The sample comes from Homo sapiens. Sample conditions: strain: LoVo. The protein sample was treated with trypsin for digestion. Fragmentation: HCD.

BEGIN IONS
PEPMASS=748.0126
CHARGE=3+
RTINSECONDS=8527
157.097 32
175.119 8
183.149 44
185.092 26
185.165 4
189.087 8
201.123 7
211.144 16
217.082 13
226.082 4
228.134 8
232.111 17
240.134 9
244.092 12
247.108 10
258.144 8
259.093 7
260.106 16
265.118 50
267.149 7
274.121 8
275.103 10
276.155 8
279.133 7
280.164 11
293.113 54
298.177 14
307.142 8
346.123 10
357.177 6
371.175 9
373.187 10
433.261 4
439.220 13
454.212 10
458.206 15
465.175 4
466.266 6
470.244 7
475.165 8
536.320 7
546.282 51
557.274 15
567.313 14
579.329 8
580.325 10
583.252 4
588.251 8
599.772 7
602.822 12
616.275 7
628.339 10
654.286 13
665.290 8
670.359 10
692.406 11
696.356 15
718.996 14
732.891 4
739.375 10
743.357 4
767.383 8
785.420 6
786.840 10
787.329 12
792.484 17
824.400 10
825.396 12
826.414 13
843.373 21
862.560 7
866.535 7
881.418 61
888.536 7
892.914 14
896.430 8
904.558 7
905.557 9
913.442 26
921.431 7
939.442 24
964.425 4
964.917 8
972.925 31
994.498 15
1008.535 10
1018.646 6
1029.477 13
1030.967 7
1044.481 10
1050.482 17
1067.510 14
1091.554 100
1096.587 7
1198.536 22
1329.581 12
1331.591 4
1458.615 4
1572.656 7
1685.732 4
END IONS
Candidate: SPIC(+57.02)VLNEMMQNEEKYEK (0.99)
Molecular formula: C94H152N24O33S3
Taxon: Homo sapiens
Fragment assignments:
157.097,a2
972.925,y15++
185.092,b2
913.442,b8
939.442,y7
1198.536,y9
843.373,y13++
1050.482,y8-NH3
557.274,b5
458.206,b4
696.356,y5
718.996,y17+++
892.914,y14++
1067.510,y8
298.177,b3
567.313,y4
439.220,y3
1029.477,y16++
825.396,y6
1329.581,y10
280.164,b3-H2O
670.359,b6
373.187,internal IC(+57.02)V
786.840,y12++
1044.481,b9
371.175,internal PIC(+57.02)
258.144,y2-H2O
665.290,y10++
896.430,b8-NH3
276.155,y2
767.383,b7-NH3
1572.656,y12
921.431,y7-H2O
470.244,internal PIC(+57.02)V
599.772,y9++
357.177,internal LNE
1458.615,y11
964.425,y15-NH3++
1685.732,y13